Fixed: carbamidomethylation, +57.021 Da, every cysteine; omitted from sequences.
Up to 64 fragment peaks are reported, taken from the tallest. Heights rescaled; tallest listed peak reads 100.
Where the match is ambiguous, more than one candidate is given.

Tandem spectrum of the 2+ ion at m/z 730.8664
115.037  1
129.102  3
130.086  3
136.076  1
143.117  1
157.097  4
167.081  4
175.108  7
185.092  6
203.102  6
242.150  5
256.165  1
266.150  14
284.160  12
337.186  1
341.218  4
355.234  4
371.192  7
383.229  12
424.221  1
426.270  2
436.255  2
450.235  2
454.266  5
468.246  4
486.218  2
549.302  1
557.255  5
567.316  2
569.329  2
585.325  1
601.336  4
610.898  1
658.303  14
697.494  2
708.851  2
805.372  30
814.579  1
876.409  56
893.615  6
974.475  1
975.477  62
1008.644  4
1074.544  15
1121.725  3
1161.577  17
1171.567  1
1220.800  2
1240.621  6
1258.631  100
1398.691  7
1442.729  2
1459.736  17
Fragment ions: y3 at 371.192, y4 at 486.218, y5 at 557.255, y6 at 658.303, y7 at 805.372, y8 at 876.409, y9 at 975.477, y10 at 1074.544, y11 at 1161.577, y12 at 1258.631, b2 at 203.102, b6 at 585.325, y12-H2O at 1240.621, b2-H2O at 185.092, b5-H2O at 468.246, b6-H2O at 567.316, a2 at 175.108, int PSV-H2O at 266.150, int PSV at 284.160, int PSVV at 383.229, int PSVVA at 454.266, int PSVVAF at 601.336
Match: TTPSVVAFTADGER[+10.0083] (0.99)
Modified residues: a heavy SILAC label on R14
Chemical formula: C56[13C]6H99N13[15N]4O23
Calculated mass: 1459.7182 Da
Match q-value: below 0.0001
Source protein: Stress-70 protein, mitochondrial (HSPA9, P38646)
Residues: 86-99
Species: Homo sapiens
Neutral mass: 1459.718 Da

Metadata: The sample was prepared from Homo sapiens. The sample: strain: Jurkat T cells with heavy-labelled Raji B cells; material: PD-1-OST affinity-purified complexes from cell lysate; extract: Strep-Tactin affinity purification. Protease: trypsin. MS/MS acquired on Orbitrap Fusion Lumos. Fragment peaks have been charge-reduced to 1+ wherever their charge could be determined.